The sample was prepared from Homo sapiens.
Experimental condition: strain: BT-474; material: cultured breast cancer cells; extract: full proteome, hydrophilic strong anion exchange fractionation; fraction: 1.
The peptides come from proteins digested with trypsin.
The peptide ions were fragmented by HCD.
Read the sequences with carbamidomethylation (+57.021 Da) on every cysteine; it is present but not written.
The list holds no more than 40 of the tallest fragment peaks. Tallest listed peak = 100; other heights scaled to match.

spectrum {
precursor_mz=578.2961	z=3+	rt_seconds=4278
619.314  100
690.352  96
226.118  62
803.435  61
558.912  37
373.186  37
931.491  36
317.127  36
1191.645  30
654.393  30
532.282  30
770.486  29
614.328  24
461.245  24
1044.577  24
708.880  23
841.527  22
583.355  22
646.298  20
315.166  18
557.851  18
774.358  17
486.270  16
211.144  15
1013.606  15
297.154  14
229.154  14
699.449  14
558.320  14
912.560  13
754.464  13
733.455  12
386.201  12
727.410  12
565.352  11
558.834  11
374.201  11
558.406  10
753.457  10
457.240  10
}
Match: (+43.01)-LCPQFLQLASANTAR
Probability correct: 0.99
PTMs: carbamylation on the N-terminus | Calculated mass: 1731.8726 Da | Share of listed intensity explained: 60% | Source protein: STAM-binding protein (STAMBP, O95630) | Organism: Homo sapiens | Neutral mass: 1731.866 Da | Order not shown by the fragments: L1-C2, P3-Q4, N12-R15
Matched peaks:
m/z 226.118: internal-PQ
m/z 317.127: b2
m/z 373.186: internal-PQF
m/z 461.245: y4
m/z 486.270: internal-PQFL
m/z 532.282: y5
m/z 614.328: internal-PQFLQ
m/z 619.314: y6
m/z 690.352: y7
m/z 708.880: y13²⁺
m/z 727.410: internal-PQFLQL
m/z 803.435: y8
m/z 931.491: y9
m/z 1044.577: y10
m/z 1191.645: y11